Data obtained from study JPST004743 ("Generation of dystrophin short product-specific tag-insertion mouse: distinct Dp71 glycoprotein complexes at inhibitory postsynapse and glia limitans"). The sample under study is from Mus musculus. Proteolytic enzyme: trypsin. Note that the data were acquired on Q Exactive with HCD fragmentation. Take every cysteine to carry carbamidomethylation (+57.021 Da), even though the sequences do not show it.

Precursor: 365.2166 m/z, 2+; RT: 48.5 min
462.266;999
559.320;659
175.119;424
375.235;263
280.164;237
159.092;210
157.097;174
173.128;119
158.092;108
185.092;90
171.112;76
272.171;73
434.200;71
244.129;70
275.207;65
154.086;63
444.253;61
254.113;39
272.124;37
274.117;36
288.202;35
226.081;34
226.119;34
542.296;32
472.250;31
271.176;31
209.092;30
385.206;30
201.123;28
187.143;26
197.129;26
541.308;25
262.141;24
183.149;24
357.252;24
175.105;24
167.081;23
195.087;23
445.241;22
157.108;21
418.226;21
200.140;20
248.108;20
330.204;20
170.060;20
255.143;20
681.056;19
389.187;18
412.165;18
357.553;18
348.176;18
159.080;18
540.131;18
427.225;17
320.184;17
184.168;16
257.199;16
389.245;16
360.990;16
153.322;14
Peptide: GIPSSLR - very high
PTMs: none; Theoretical neutral mass: 728.4181 Da; Intensity explained: 74%; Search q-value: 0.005; From protein: TBC1 domain family member 10B (Tbc1d10b, Q8BHL3); Location: 346-352; Taxon: Mus musculus; Neutral mass: 728.419 Da; Stretches of unproven order: G1-I2
Explained peaks:
ion	m/z
PS-CO internal	157.097
y1-H2O+	157.108
y1-NH3+	158.092
PS-H2O internal	167.081
b2+	171.112
SL-CO internal	173.128
y1+	175.119
PS internal	185.092
SL internal	201.123
PSS-H2O internal	254.113
y2-NH3+	271.176
PSS internal	272.124
y5++	280.164
y2+	288.202
y3+	375.235
IPSS internal	385.206
y4-H2O+	444.253
y4-NH3+	445.241
y4+	462.266
y5-H2O+	541.308
y5-NH3+	542.296
y5+	559.320